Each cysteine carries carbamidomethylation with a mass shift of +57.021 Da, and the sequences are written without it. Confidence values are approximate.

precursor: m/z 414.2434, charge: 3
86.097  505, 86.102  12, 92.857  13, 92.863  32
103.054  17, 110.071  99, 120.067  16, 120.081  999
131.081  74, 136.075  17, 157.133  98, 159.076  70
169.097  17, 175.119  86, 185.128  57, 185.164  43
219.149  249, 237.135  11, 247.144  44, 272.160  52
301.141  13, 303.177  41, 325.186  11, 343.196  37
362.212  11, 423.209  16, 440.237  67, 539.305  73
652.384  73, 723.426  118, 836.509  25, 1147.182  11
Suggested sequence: FVSAIALVHQR (high, 99%)
Mods: none
Calculated mass: 1239.7088 Da
Precursor error: -0.3 ppm
Matched intensity: 93%
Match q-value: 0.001
Source protein: Glutamate synthase [NADPH] large chain (LMG27198_20000, A0A9W6LRY4)
Location: 243-253
Observed mass: 1239.708 Da
Order not shown by the fragments: F1-V2, S3-A4
Ion assignments: 86.097 Imm-L/I; 110.071 Imm-H; 120.081 Imm-F; 131.081 internal SA-CO; 157.133 internal AI-CO; 159.076 internal SA; 175.119 y1+; 185.128 internal AI; 219.149 a2+; 237.135 internal VH; 247.144 b2+; 272.160 internal SAI; 303.177 y2+; 343.196 internal SAIA; 362.212 y6++; 423.209 y3-NH3+; 440.237 y3+; 539.305 y4+; 652.384 y5+; 723.426 y6+; 836.509 y7+

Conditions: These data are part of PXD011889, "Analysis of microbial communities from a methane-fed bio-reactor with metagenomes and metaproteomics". Microbial communities from a methane-fed bioreactor using selenate as the electron acceptor were studied to link community members to methane oxidation and selenate reduction. Metagenomes from biological replicates served as the protein database for metaproteomic detection of expressed proteins. Sample conditions: organism: bioreactor microbial community (Methylocystis, Pseudoxanthomonas, Meiothermus); treatment: methane with selenate as electron acceptor. Cleaved with trypsin. The instrument was Q Exactive Plus, and the fragmentation method was HCD.